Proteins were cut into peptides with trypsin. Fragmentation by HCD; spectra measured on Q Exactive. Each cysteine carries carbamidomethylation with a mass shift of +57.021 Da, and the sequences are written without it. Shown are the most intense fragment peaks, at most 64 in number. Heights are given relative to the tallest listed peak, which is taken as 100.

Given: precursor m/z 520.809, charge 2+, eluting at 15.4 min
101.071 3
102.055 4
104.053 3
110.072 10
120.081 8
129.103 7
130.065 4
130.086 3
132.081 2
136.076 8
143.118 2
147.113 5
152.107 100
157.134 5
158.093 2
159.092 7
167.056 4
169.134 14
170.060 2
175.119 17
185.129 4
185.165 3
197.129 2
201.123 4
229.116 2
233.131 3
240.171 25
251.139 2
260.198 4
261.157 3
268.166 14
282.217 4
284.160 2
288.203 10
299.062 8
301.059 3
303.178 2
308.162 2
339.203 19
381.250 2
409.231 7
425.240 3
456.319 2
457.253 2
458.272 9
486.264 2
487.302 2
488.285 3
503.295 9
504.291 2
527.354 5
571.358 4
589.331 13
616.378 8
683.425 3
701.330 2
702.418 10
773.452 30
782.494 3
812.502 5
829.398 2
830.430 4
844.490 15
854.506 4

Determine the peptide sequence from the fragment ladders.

The precursor at m/z 520.809, charge 2+, has a neutral mass of 1039.603 Da.

For the y series, read from the C-terminus and start from water plus a proton (19.018):
y1 175.119: +156.101 = R
y2 288.203: +113.084 = L/I
y4 488.285: +200.082 = possibly A + E (order not shown)
y5 589.331: +101.046 = T
y6 702.418: +113.087 = L/I
y7 773.452: +71.034 = A
y8 844.490: +71.038 = A
From the final y ion to the full peptide (MH+): 196.12 = possibly P + V (order not shown)

For the b series, read from the N-terminus and start from a proton (1.007):
b ion 268.166: +267.159 = residues left unassigned
b ion 339.203: +71.037 = A

The steps fix [196.12]AALT[200.082]LR, where a mass stands for residues that they leave open. Mass does not tell L from I, so L stands for either.

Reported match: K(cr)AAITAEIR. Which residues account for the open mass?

Gap 196.12 -> K(cr) (196.121)
Gap 200.082 -> AE (200.080)
Whole peptide: calculated 1039.603 Da, measured 1039.603.

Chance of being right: 99%
Fragment annotation: 102.055 [imm E], 158.093 [y1-17], 169.134 [a1], 175.119 [y1], 240.171 [a2], 251.139 [b2-17], 268.166 [b2], 288.203 [y2], 339.203 [b3], 425.240 [b8-17(2+)], 488.285 [y4], 589.331 [y5], 702.418 [y6], 773.452 [y7], 844.490 [y8]